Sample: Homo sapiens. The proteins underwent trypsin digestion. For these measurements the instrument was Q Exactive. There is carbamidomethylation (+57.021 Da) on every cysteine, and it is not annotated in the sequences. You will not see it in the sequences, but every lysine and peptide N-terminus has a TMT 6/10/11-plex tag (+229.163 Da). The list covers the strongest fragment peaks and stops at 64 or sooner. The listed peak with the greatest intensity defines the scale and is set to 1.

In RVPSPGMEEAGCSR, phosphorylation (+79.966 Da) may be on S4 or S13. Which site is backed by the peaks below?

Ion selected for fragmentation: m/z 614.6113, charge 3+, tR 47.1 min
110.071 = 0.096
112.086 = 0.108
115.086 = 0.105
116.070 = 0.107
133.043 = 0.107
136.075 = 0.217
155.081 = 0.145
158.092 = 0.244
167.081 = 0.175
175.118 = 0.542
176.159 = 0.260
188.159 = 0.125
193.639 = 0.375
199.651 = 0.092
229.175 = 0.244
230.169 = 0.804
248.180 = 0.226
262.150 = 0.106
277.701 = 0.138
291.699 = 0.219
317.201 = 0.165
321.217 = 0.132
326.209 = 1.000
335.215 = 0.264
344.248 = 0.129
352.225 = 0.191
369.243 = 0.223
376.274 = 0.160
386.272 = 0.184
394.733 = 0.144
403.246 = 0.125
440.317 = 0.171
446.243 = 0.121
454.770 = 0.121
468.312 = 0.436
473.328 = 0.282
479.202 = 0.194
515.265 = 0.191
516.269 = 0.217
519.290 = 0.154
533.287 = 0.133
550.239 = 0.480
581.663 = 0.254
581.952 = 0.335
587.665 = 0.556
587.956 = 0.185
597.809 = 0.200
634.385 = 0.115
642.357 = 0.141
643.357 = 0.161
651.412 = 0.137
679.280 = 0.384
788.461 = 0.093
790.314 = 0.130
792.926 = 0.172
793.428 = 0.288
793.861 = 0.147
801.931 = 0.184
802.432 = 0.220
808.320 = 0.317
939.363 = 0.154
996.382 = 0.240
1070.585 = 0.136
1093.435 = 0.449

Modification at S4 explains y5 at 550.239, y6 at 679.280 and y10 at 1093.435; modification at S13 does not. Result: site S4, RVPS[+79.9663]PGMEEAGCSR.

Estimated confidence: firm, 99%
Interpreted peaks: 326.209 [b4-H3PO4(2+)] | 230.169 [whole tag] | 175.118 [y1] | 550.239 [y5] | 1093.435 [y10] | 468.312 [b2-NH3] | 679.280 [y6] | 193.639 [b1(2+)] | 581.952 [parent-H3PO4(3+)] | 808.320 [y7] | 158.092 [y1-NH3] | 996.382 [y9] | 291.699 [b3(2+)] | 597.809 [b9-H3PO4(2+)] | 479.202 [y4] | 386.272 [b1] | 939.363 [y8] | 155.081 [internal PG] | 651.412 [b4-H3PO4] | 533.287 [b8-H3PO4(2+)] | 790.314 [y7-H2O] | 403.246 [b6-H3PO4(2+)] | 112.086 [R-NH3 immonium] | 133.043 [C(cam) immonium] | 262.150 [y2]